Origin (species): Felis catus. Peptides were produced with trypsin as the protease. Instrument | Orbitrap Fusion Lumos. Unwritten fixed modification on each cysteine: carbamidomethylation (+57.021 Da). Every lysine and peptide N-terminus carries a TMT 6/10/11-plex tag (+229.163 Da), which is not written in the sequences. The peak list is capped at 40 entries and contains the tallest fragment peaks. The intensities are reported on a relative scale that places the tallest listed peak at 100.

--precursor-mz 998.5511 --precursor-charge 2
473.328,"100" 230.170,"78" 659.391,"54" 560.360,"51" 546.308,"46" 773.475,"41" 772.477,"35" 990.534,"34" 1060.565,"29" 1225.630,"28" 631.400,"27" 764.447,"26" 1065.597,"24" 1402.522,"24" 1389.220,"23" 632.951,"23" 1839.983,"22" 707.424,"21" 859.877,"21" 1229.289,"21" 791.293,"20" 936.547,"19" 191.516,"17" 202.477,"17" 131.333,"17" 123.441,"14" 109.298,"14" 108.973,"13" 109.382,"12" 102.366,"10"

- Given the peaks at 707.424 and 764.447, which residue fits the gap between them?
  The gap equals 57.023 and corresponds to glycine (G), which has a residue mass of 57.021.

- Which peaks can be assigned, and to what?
  y2 +PK (473.328) | y3 +S (560.360) | y4 +F (707.424) | y5 +G (764.447) | b3 +TSQ (546.308) | b4 +L (659.391) | b5 +L (772.477) | b7 +CQ (1060.565) | a4 (631.400) | tag ion (230.170)

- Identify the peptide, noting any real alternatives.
  TSQLLCQATGFSPK
Probability correct: 99%
Competing matches: nothing close